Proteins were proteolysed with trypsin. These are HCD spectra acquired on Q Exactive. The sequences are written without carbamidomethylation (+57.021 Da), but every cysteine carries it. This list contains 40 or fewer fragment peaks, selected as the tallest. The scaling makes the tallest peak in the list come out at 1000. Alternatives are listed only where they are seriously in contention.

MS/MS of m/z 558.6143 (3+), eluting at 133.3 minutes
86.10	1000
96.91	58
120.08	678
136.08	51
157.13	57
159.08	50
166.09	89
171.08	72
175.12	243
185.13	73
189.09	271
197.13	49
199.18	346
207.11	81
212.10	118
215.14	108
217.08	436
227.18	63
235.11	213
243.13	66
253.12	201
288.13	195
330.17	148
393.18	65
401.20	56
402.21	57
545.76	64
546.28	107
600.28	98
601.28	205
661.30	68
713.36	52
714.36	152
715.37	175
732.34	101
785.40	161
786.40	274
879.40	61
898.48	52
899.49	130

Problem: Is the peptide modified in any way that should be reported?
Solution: Negative.

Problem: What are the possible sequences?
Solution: IIELDPNFADAHYR [almost certain]

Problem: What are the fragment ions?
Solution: 86.10 [imm. L/I] | 120.08 [imm. F] | 136.08 [imm. Y] | 175.12 [y1] | 199.18 [a2] | 212.10 [internal PN] | 215.14 [internal IE-28] | 227.18 [b2] | 243.13 [internal IE] | 545.76 [y9^2] | 546.28 [y4] | 661.30 [y5] | 732.34 [y6] | 879.40 [y7]

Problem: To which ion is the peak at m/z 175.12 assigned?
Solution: Peak m/z 175.12 -> y1: the last residue (R), charge 1+.

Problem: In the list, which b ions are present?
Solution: b2.

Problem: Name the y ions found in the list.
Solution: y1, y4, y5, y6, y7 and y9.

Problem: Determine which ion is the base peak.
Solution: Peak at m/z 86.10, assigned imm. L/I: the immonium ion of leucine or isoleucine.